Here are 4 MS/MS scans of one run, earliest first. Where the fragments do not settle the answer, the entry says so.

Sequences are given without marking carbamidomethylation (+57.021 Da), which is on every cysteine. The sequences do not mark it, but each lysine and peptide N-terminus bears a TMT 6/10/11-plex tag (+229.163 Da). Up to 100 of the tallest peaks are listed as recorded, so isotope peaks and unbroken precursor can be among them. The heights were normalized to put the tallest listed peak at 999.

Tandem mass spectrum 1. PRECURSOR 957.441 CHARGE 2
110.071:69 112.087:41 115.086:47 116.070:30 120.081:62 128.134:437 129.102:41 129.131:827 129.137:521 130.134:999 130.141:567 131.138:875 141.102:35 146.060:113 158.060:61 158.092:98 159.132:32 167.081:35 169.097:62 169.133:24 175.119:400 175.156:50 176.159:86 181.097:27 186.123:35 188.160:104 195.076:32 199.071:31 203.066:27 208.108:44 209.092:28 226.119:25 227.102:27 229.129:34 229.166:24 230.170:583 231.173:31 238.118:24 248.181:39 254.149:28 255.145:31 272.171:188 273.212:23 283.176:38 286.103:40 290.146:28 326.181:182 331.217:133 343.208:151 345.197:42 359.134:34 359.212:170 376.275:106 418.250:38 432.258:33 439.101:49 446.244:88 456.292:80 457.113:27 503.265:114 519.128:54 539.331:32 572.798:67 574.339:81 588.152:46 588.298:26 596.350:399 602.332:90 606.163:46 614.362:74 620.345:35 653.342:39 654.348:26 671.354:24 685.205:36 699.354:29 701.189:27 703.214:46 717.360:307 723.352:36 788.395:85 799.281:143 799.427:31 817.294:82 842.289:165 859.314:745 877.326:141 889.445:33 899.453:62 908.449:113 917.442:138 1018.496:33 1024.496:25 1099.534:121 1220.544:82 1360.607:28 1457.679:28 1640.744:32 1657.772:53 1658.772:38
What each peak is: y1 +R (175.119); y3 +PA (343.208); y4 +L (456.292); b1 +E (359.212); b2 +S (446.244); b3 +G (503.265); b4 +V (602.332); b5 +D (717.360); b6 +A (788.395); b7 +E (917.442); b8 +T (1018.496); b10 +SD (1220.544); y1-NH3 (158.092); y2-NH3 (229.129); y3-NH3 (326.181); y5-H3PO4 (539.331); y6-H3PO4 (596.350); y9-H3PO4 (899.453); y11-H3PO4 (1099.534); y15-H3PO4 (1457.679); b5-H2O (699.354); b12-H3PO4 (1360.607); a1 (331.217); a2 (418.250); a4 (574.339); a7 (889.445); precursor-H3PO4^2 (908.449); imm. R-NH3 (112.087); intact tag (230.170); reporter ion (128.134); reporter ion (129.131); reporter ion (129.137); reporter ion (130.134); reporter ion (130.141); reporter ion (131.138); intact tag+i (231.173)
Peptide matches:
* ESGVDAETSDGT[+79.9663]LPAR - very strong
Modifications: phosphorylation on T12; Calculated monoisotopic mass: 1912.8618 Da; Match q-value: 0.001; Protein: Phospholipid-transporting ATPase ABCA1 (ABCA1, O95477)

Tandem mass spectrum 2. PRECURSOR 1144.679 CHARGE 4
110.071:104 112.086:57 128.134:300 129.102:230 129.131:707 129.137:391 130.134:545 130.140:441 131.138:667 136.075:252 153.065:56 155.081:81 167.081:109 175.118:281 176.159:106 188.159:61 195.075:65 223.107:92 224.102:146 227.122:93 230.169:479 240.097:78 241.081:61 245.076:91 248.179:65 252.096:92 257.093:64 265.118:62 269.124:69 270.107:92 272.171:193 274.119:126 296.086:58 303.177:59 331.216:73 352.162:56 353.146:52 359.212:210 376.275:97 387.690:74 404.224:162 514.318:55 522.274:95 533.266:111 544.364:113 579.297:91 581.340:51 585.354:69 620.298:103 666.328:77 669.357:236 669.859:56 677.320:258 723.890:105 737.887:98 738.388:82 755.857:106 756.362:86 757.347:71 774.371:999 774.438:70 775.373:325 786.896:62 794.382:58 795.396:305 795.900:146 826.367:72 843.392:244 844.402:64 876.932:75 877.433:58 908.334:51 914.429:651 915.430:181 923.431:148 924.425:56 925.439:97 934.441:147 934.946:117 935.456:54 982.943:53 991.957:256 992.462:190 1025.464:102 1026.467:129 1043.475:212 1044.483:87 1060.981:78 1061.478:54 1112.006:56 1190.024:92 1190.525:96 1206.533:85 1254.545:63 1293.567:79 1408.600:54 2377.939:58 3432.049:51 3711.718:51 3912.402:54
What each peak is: y1 +R (175.118); y2 +Q (303.177); y3 +T (404.224); y4 +E (533.266); y5 +S (620.298); y6 +G (677.320); y7 +P (774.371); y7^2 (387.690); b1 +E (359.212); b2 +Y (522.274); b3 +G (579.297); b4 +S (666.328); b5 +Q (794.382); b6 +E (923.431); b8^2 +GK (669.357); b9^2 +H (737.887); b10^2 +D (795.396); b11^2 +Y (876.932); b12^2 +D (934.441); b13^2 +D (991.957); y7-NH3 (757.347); y8-H3PO4 (843.392); y9-H3PO4 (914.429); y10-H3PO4 (1043.475); y11-H3PO4 (1206.533); y12-H3PO4 (1293.567); y13-H3PO4 (1408.600); b12-H2O^2 (925.439); b14-H3PO4^2 (1026.467); a1 (331.216); int. PG (155.081); int. ED (245.076); imm. H (110.071); imm. R-NH3 (112.086); imm. Y (136.075); intact tag (230.169); reporter ion (128.134); reporter ion (129.131); reporter ion (129.137); reporter ion (130.134); reporter ion (130.140); reporter ion (131.138); b8^2+i (669.859); b9^2+i (738.388); y7+i (775.373); b10^2+i (795.900); y8-H3PO4+i (844.402); b11^2+i (877.433); y9-H3PO4+i (915.430); b12^2+i (934.946); b12^2+2i (935.456); b13^2+i (992.462); y10-H3PO4+i (1044.483)
Peptide matches:
* EYGSQEGKHDYDDS[+79.9663]S[+79.9663]EEQS[+79.9663]AEDSYEAS[+79.9663]PGSETQR - very strong
Modifications: phosphorylation on S14, phosphorylation on S15, phosphorylation on S19 and phosphorylation on S27; Calculated monoisotopic mass: 4574.6916 Da; Protein: RNA-binding protein 10 (RBM10, P98175)

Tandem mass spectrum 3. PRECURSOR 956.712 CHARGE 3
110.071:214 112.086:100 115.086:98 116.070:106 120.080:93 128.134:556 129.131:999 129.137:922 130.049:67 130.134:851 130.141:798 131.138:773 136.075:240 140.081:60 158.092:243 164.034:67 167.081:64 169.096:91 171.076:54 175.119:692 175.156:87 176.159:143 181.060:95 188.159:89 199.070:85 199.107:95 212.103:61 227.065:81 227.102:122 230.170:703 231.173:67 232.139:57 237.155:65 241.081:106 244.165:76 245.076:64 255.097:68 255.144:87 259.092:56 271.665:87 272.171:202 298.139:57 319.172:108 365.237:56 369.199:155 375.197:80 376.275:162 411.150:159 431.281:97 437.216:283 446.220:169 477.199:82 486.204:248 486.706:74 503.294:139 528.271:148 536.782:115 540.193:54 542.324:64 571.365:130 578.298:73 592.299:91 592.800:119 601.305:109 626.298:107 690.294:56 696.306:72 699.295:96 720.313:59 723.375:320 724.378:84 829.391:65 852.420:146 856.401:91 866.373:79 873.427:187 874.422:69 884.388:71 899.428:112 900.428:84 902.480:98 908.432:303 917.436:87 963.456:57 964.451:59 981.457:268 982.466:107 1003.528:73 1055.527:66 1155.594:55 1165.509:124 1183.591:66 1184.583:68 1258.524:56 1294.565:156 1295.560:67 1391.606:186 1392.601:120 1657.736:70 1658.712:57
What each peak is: y1 +R (175.119); y2 +G (232.139); y3 +S (319.172); y5 +AL (503.294); y7 +GY (723.375); y8 +E (852.420); y9 +E (981.457); b2^2 +SR (237.155); b6^2 (486.204); y1-NH3 (158.092); y9-H2O (963.456); y11-H3PO4 (1165.509); y13-H3PO4 (1391.606); y13-H3PO4^2 (696.306); b3-H3PO4 (542.324); b3-H3PO4^2 (271.665); b6-H3PO4 (873.427); b6-H3PO4^2 (437.216); b6-H2O^2 (477.199); imm. R-NH3 (112.086); imm. Y (136.075); intact tag (230.170); reporter ion (128.134); reporter ion (129.131); reporter ion (129.137); reporter ion (130.134); reporter ion (130.141); reporter ion (131.138); intact tag+i (231.173); b6^2+i (486.706); y7+i (724.378); y9-H2O+i (964.451); y9+i (982.466); y13-H3PO4+i (1392.601)
Peptide matches:
* SRS[+79.9663]ESDLS[+79.9663]QPES[+79.9663]DEEGYALSGR - moderate
* SRSES[+79.9663]DLS[+79.9663]QPES[+79.9663]DEEGYALSGR - very weak
Protein: Probable E3 ubiquitin-protein ligase HERC1 (HERC1, Q15751)

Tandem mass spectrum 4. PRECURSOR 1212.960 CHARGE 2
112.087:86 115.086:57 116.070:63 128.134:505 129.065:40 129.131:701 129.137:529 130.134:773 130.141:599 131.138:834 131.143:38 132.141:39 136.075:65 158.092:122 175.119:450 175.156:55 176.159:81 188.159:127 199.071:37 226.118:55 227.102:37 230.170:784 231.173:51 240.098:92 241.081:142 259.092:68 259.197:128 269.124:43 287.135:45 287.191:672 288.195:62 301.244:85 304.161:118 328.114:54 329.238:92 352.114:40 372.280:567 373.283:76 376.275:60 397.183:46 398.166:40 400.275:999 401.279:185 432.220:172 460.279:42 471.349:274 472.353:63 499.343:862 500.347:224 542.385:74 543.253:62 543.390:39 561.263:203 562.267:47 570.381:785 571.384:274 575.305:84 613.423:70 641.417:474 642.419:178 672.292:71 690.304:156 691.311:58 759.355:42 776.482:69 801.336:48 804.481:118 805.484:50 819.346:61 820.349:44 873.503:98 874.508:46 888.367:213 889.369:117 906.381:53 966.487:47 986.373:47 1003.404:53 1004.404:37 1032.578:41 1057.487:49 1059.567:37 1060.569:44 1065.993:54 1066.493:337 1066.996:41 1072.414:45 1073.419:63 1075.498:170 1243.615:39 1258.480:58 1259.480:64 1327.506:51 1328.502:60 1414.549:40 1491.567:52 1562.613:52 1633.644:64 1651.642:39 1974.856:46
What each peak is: y1 +R (175.119); y2 +E (304.161); y3 +Q (432.220); y4 +E (561.263); y5 +E (690.304); y6 +E (819.346); b1 +G (287.191); b2 +L (400.275); b3 +V (499.343); b4 +A (570.381); b5 +A (641.417); b6 +Y (804.481); y1-NH3 (158.092); y2-NH3 (287.135); y4-H2O (543.253); y5-H2O (672.292); y6-H2O (801.336); y7-H3PO4 (888.367); y8-H3PO4 (1003.404); b7-H3PO4 (873.503); b9-H3PO4 (1059.567); a1 (259.197); a2 (372.280); a3 (471.349); a4 (542.385); a5 (613.423); a6 (776.482); int. EE-H2O (241.081); int. EE (259.092); imm. R-NH3 (112.087); imm. Y (136.075); intact tag (230.170); reporter ion (128.134); reporter ion (129.131); reporter ion (129.137); reporter ion (130.134); reporter ion (130.141); reporter ion (131.138); reporter ion (131.143); reporter ion+i (132.141); intact tag+i (231.173); b1+i (288.195); a2+i (373.283); b2+i (401.279); a3+i (472.353); b3+i (500.347); a4+i (543.390); y4+i (562.267); b4+i (571.384); b5+i (642.419); y5+i (691.311); b6+i (805.484); y6+i (820.349); b7-H3PO4+i (874.508); y7-H3PO4+i (889.369); y8-H3PO4+i (1004.404); b9-H3PO4+i (1060.569)
Peptide matches:
* GLVAAYS[+79.9663]GES[+79.9663]DS[+79.9663]EEEQER - very strong
Modifications: phosphorylation on S7, phosphorylation on S10 and phosphorylation on S12; Calculated monoisotopic mass: 2423.9011 Da; Protein: RNA-binding protein 10 (RBM10, P98175)

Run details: Sampled organism(s): Homo sapiens. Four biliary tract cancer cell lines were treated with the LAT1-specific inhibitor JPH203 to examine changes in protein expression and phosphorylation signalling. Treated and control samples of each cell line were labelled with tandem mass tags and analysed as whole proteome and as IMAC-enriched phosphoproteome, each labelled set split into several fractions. The sample: strain: KKU-100; material: biliary tract cancer cells; extract: IMAC phosphopeptide enrichment. Protease for the digest: trypsin. The mass spectrometer was Q Exactive.